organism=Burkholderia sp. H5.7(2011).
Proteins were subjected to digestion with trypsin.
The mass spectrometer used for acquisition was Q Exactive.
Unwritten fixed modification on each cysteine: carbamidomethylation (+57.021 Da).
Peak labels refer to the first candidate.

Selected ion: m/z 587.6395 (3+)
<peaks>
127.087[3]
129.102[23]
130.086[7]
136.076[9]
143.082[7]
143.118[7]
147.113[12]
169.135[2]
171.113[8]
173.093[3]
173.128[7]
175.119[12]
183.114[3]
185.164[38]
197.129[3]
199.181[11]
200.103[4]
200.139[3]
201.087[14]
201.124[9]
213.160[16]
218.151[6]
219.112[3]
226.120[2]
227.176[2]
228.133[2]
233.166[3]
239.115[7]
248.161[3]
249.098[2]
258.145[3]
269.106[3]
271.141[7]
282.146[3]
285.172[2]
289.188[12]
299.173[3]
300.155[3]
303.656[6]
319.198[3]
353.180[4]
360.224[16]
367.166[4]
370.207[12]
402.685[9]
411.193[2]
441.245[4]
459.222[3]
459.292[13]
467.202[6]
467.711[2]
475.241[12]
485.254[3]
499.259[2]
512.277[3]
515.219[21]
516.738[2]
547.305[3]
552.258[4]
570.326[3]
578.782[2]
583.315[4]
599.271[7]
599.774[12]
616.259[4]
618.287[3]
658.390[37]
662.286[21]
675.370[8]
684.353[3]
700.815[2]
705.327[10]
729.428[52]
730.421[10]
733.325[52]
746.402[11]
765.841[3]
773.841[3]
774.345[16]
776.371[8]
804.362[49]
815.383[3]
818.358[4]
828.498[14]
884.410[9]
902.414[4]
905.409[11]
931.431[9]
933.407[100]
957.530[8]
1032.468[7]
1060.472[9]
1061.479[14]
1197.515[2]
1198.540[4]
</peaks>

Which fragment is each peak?
147.113: y1, 218.151: y2, 289.188: y3, 360.224: y4, 459.292: y5, 658.390: y7, 729.428: y8, 828.498: y9, 957.530: y10, 285.172: b2, 515.219: b4, 662.286: b5, 733.325: b6, 367.166: b6++, 804.362: b7, 402.685: b7++, 933.407: b8, 467.202: b8++, 1032.468: b9, 516.738: b9++, 552.258: b10++, 129.102: y1-H2O, 130.086: y1-NH3, 200.139: y2-H2O, 201.124: y2-NH3, 570.326: y6-NH3, 578.782: b11-H2O++, 705.327: a6, 776.371: a7, 905.409: a8, 143.082: internal AA, 143.118: internal VA-CO, 171.113: internal VA, 173.093: internal AE-CO, 200.103: internal AQ, 201.087: internal AE, 219.112: internal FA, 228.133: internal QV, 271.141: internal AAQ, 282.146: internal AEV-H2O, 299.173: internal AQV, 300.155: internal AEV, 370.207: internal VAAQ

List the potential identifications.
RQDDFAAEVAAQVAAAK [99%]

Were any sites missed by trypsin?
Count: 1. Location: after R1.

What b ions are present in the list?
b2, b4, b5, b6, b7, b8, b9 and b10.

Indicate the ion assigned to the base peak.
m/z 933.407 is due to b8, that is, the first 8 residues (RQDDFAAE), charge 1+.